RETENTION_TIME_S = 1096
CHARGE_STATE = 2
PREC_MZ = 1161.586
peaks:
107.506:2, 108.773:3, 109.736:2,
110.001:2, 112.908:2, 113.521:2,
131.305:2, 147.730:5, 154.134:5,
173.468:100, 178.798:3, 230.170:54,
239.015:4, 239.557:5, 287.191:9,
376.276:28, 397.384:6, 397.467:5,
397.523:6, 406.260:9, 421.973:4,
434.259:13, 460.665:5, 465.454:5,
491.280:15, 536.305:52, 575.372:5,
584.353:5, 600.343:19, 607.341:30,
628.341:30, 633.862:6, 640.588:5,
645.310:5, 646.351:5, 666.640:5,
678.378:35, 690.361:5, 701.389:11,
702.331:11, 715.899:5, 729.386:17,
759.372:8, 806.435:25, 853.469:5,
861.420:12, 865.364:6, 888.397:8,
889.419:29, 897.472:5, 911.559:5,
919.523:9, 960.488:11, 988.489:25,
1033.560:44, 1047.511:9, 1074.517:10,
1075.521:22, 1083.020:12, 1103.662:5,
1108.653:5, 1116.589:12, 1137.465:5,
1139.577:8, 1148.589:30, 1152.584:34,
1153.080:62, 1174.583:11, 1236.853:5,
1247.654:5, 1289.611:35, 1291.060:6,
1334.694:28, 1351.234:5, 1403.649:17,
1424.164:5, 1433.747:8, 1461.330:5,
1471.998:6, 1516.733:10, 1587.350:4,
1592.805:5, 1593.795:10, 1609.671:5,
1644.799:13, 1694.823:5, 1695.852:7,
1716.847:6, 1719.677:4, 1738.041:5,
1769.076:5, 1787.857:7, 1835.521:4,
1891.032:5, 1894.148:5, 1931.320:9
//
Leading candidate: [+229.1629]-GFGHTC[+57.0215]VSVDNIQAAC[+57.0215]K[+229.1629]
Est. probability: 99%
Competing matches: -
PTMs: a TMT 6/10/11-plex tag on the N-terminus, carbamidomethylation on C6, carbamidomethylation on C16 and a TMT 6/10/11-plex tag on K17
Share of listed intensity explained: 66%
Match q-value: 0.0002
Source protein: Lactoylglutathione lyase (CTHT_0043200, G0SAR3)
Residues: 99-115
Neutral mass: 2321.157 Da
Order taken from the database: none
Matched peaks: cleaved tag 230.170; b1 287.191; y1 376.276; a2 406.260; b2 434.259; b3 491.280; y2 536.305; a4 600.343; y3 607.341; b4 628.341; b10^2 645.310; y4 678.378; a5 701.389; b11^2 702.331; b5 729.386; y5 806.435; a6 861.420; b6 889.419; y6 919.523; a7 960.488; b7 988.489; y7 1033.560; b8 1075.521; y8 1148.589; precursor-H2O^2 1152.584; precursor-NH3^2 1153.080; b9 1174.583; y9 1247.654; b10 1289.611; y10 1334.694; b11 1403.649; y11 1433.747; b12 1516.733; y12 1593.795; b13 1644.799; y13 1694.823

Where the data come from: Species sampled: Thermochaetoides thermophila. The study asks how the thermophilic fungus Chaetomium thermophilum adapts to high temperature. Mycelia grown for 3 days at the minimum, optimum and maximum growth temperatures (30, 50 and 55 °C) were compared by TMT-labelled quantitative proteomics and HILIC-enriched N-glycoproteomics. Sample details: strain: CGMCC 3.17990; material: mycelium; medium: CCM medium; time: 3 days growth; temperature: 30, 50 and 55 °C mixed in one TMT set; fraction: 9. Proteolytic enzyme: trypsin. Peptides were fragmented with HCD and the spectra were recorded on Q Exactive Plus.